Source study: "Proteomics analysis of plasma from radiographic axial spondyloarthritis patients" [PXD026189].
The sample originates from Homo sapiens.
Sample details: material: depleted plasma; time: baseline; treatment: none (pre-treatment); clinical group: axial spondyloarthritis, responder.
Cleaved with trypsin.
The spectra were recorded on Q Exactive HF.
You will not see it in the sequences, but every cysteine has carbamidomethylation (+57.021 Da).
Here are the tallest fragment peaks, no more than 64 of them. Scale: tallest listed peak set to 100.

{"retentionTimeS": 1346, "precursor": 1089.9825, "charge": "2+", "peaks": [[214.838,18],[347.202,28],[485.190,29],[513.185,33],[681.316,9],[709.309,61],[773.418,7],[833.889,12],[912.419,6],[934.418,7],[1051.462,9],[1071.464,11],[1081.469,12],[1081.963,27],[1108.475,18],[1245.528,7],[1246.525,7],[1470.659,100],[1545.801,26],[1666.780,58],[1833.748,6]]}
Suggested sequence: TCNHPVPQHGGPFCAGDATR
Reliability: 0.90
Other possibilities: none found
Modified residues: only the fixed ones | Elemental formula: C90H135N31O29S2 | Calculated mass: 2177.9483 Da | Precursor mass error: +1.0 ppm | Bonds covered: 6 of 19 | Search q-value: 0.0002 | From protein: Properdin (CFP, P27918) | Protein positions: 283-302 | Species: Homo sapiens | Observed mass: 2177.950 Da | Order not shown by the fragments: T1-H4, P5-V6, P7-Q8, G11-D17, A18-R20
Identified fragments: y3 at 347.202 | a4 at 485.190 | b4 at 513.185 | a6 at 681.316 | b6 at 709.309 | y16^2 at 833.889 | b8 at 934.418 | y10 at 1051.462 | b9 at 1071.464 | parent-NH3^2 at 1081.469 | parent-NH3^2 M+1 at 1081.963 | y11 at 1108.475 | y12 at 1245.528 | y12 M+1 at 1246.525 | y14 at 1470.659 | y16 at 1666.780